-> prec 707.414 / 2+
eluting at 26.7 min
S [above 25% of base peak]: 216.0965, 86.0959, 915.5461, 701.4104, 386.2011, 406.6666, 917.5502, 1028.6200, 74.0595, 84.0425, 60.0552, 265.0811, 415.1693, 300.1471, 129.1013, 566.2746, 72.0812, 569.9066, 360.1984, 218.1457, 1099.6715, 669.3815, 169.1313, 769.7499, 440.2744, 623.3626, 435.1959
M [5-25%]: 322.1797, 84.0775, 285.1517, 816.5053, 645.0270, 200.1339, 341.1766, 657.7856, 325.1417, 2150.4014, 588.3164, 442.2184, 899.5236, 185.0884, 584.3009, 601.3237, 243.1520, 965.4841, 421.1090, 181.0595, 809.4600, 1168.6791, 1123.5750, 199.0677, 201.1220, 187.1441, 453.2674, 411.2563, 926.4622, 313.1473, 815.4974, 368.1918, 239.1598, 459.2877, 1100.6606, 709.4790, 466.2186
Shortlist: {"TNVAITLLEAGLAK": 0.50, "TNVALTLLEAGLAK": 0.50}
The I/L forms fit the peaks equally well.
Measured neutral mass: 1412.813 Da
Explained peaks for the leading candidate: 72.08 [imm. V]; 74.06 [a1]; 84.04 [imm. E-H2O]; 84.08 [imm. K-NH3]; 86.10 [imm. L/I]; 129.10 [y1-H2O]; 199.07 [b2-NH3]; 200.13 [y2-H2O]; 201.12 [y2-NH3]; 216.10 [b2]; 218.15 [y2]; 285.15 [int. NVA]; 368.19 [b4-H2O]; 386.20 [b4]; 459.29 [y5]; 588.32 [y6]; 701.41 [y7]; 809.46 [b8-NH3]; 915.55 [y9]; 1028.62 [y10]; 1099.67 [y11]; 1100.66 [y11 13C]

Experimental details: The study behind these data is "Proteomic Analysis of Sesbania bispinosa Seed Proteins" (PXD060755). Recorded for this sample: organism: Sesbania bispinosa; material: seed; extract: Tris-HCl buffer extract, ammonium sulfate precipitated, SDS-PAGE in-gel tryptic digest. Digested with trypsin. The experiment used 6540 Q-TOF LC/MS as its mass spectrometer.